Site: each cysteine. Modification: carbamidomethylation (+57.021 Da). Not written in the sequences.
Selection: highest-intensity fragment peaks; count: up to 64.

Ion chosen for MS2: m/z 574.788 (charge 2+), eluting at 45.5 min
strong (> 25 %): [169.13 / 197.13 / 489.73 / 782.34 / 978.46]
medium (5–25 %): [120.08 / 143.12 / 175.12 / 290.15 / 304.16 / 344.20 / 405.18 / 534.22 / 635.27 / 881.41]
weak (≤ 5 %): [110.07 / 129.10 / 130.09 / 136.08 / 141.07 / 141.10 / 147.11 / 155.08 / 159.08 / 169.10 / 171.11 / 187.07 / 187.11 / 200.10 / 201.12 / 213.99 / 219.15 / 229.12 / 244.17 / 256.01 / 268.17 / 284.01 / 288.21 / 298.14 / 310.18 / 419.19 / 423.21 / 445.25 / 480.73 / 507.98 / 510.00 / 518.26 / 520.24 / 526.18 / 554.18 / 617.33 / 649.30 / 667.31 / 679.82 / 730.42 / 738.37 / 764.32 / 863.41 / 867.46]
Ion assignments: 290.15 [y2 +RD], 405.18 [y3 +D], 534.22 [y4 +E], 635.27 [y5 +T], 782.34 [y6 +F], 881.41 [y7 +V], 978.46 [y8 +P], 489.73 [y8²⁺], 171.11 [b2 +GI], 268.17 [b3 +P], 480.73 [y8-H2O²⁺], 143.12 [a2], 169.13 [PV-CO internal], 197.13 [PV internal], 344.20 [PVF internal], 445.25 [PVFT internal], 120.08 [imm F]
ID: GIPVFTEDRD [99%]
Modifications: none | Explained intensity: 80% | Neutral mass: 1147.561 Da | Order taken from the database: G1-I2, R9-D10

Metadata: Sample source (organism): Homo sapiens. MS/MS fragmentation: HCD.